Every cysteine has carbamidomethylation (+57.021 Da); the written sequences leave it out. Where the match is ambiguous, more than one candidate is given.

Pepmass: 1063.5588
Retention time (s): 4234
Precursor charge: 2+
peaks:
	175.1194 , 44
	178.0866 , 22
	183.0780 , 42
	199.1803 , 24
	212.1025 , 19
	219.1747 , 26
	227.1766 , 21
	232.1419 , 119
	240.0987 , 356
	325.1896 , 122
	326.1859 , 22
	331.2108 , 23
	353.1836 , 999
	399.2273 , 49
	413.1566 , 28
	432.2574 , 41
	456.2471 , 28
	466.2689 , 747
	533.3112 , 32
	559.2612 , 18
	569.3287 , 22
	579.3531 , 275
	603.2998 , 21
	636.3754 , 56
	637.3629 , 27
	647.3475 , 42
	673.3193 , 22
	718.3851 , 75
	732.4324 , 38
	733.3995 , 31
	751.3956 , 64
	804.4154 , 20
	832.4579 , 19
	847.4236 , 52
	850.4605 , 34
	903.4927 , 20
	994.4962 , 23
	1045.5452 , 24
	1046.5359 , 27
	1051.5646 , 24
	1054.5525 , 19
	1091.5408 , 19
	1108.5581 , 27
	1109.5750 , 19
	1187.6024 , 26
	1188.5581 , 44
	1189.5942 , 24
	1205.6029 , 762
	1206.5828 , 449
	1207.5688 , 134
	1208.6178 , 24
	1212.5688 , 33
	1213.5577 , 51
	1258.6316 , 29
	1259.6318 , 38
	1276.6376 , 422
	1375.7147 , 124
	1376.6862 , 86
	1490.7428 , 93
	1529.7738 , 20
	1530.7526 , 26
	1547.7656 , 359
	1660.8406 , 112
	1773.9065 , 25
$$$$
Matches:
- [+27.9949]-PGGLLLGDVAPNFEANTTVGR [highly likely, 85%]
PTMs: formylation on the N-terminus; Matched intensity: 82%; Source protein: Peroxiredoxin-6 (PRDX6, P30041); Residues: 2-22; Precursor neutral mass: 2125.103 Da
Marked peaks: 175.1194 (y1 +R); 232.1419 (y2 +G); 331.2108 (y3 +V); 432.2574 (y4 +T); 533.3112 (y5 +T); 647.3475 (y6 +N); 718.3851 (y7 +A); 847.4236 (y8 +E); 994.4962 (y9 +F); 1108.5581 (y10 +N); 1205.6029 (y11 +P); 603.2998 (y11²⁺); 1276.6376 (y12 +A); 1375.7147 (y13 +V); 1490.7428 (y14 +D); 1547.7656 (y15 +G); 1660.8406 (y16 +L); 1773.9065 (y17 +L); 183.0780 (b2 +[+27.9949]-PG); 240.0987 (b3 +G); 353.1836 (b4 +L); 466.2689 (b5 +L); 579.3531 (b6 +L); 636.3754 (b7 +G); 751.3956 (b8 +D); 850.4605 (b9 +V); 1187.6024 (y11-H2O); 1188.5581 (y11-NH3); 1258.6316 (y12-H2O); 1259.6318 (y12-NH3); 1530.7526 (y15-NH3); 733.3995 (b8-H2O); 832.4579 (b9-H2O); 903.4927 (b10-H2O); 212.1025 (a3); 325.1896 (a4); 1054.5525 (precursor-H2O²⁺); 199.1803 (int LL-CO); 227.1766 (int LL); 399.2273 (int LLGD)

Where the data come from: In terms of species, the sample is from Homo sapiens. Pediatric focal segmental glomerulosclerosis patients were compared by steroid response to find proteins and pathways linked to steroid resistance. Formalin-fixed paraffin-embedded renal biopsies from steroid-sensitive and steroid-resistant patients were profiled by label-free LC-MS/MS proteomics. Experimental condition: material: kidney biopsy, formalin-fixed paraffin-embedded; clinical group: focal segmental glomerulosclerosis (children). The digesting enzyme was trypsin. Instrument: Q Exactive HF (fragmentation by HCD).